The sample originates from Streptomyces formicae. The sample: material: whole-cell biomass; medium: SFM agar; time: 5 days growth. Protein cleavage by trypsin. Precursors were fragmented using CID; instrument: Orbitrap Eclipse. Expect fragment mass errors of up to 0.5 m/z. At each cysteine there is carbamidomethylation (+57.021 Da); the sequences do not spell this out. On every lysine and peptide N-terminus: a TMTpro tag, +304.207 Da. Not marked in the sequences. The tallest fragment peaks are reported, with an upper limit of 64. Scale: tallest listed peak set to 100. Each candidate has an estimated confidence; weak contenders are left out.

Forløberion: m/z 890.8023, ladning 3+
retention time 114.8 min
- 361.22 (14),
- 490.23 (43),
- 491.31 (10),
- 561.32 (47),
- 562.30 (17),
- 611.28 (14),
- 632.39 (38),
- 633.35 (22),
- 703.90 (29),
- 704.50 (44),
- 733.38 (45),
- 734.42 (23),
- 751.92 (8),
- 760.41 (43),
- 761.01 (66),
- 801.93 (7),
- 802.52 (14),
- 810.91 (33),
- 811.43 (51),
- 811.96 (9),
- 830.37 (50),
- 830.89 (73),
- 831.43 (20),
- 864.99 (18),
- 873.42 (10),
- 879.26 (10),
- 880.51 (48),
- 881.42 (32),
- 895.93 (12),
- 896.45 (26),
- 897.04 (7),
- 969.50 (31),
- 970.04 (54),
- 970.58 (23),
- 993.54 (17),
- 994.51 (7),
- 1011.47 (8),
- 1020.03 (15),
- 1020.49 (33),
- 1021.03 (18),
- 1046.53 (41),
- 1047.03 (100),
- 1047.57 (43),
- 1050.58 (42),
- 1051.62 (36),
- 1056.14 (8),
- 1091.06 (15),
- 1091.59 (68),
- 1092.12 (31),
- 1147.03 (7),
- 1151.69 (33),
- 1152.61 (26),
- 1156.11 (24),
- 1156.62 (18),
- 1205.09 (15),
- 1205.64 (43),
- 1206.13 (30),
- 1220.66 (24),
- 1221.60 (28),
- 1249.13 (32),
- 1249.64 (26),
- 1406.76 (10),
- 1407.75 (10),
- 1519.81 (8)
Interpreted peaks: 361.22 is y3 +VSR | 490.23 is y4 +E | 561.32 is y5 +A | 632.39 is y6 +A | 733.38 is y7 +T | 880.51 is y8 +F | 993.54 is y9 +L | 1050.58 is y10 +G | 1151.69 is y11 +T | 1056.14 is y19++ | 1091.59 is b8 | 1220.66 is b9 +E | 1406.76 is b10 +W | 703.90 is b10++ | 1519.81 is b11 +L | 760.41 is b11++ | 810.91 is b12++ +T | 896.45 is b14++ +GL | 969.50 is b15++ +F | 1020.49 is b16++ +T | 1091.06 is b18++ +AA | 1205.09 is b20++ +EV | 1249.13 is b21++ +S | 801.93 is b12-H2O++ | 1046.53 is b17-H2O++ | 491.31 is y4 iso1 | 562.30 is y5 iso1 | 734.42 is y7 iso1 | 881.42 is y8 iso1 | 994.51 is y9 iso1 | 1152.61 is y11 iso1 | 1407.75 is b10 iso1
Assignment: AALSDLTDEWLTGLFTAAEVSR
Match confidence: 99%
Theoretical neutral mass: 2669.3873 Da | Precursor error: -0.8 ppm | Explained intensity: 48% | Backbone bonds with an ion: 15 of 21 | Protein: Bifunctional uridylyltransferase/uridylyl-removing enzyme (glnD, A0A291QGY9) | Species: Streptomyces formicae | Order not fixed by the main ion series: A1-L3, S4-D8